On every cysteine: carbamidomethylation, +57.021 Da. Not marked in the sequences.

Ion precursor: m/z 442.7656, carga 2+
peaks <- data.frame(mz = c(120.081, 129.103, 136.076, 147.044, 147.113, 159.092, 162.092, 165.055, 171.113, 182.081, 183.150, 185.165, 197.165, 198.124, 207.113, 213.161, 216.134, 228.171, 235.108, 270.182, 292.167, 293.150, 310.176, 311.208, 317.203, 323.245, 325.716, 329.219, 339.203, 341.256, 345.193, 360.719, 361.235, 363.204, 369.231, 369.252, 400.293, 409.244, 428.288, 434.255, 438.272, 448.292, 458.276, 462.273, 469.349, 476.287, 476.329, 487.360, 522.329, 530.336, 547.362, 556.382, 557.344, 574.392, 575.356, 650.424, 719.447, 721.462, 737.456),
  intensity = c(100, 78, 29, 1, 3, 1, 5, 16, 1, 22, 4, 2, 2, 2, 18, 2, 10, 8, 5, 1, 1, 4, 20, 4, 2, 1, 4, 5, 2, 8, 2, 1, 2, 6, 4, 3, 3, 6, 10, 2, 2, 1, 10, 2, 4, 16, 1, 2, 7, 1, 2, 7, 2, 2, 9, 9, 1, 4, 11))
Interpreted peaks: {"182.08": "y(1) +Y", "310.18": "y(2) +K", "409.24": "y(3) +V", "522.33": "y(4) +L", "650.42": "y(5) +K", "325.72": "y(5)++", "737.46": "y(6) +S", "369.23": "y(6)++", "235.11": "b(2) +FS", "363.20": "b(3) +K", "476.29": "b(4) +L", "575.36": "b(5) +V", "292.17": "y(2)-H2O", "293.15": "y(2)-NH3", "317.20": "y(5)-NH3++", "719.45": "y(6)-H2O", "360.72": "y(6)-NH3++", "345.19": "b(3)-H2O", "458.28": "b(4)-H2O", "557.34": "b(5)-H2O", "207.11": "a(2)", "448.29": "a(4)", "547.36": "a(5)", "434.26": "parent-NH3++", "185.17": "int. LV-CO", "198.12": "int. SK-H2O", "213.16": "int. LV", "216.13": "int. SK", "228.17": "int. VK", "311.21": "int. SKL-H2O", "329.22": "int. SKL", "341.26": "int. KLV", "428.29": "int. SKLV", "469.35": "int. KLVK", "120.08": "imm F", "136.08": "imm Y"}
Candidate peptides:
- FSKLVKY | 99%
Monoisotopic mass: 883.5167 Da | Backbone bonds with an ion: 6 of 6 | Peptide ends: one end was not made by the enzyme

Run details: Cleavage enzyme: Asp-N. MS instrument: Orbitrap Exploris 480 | fragmentation: HCD.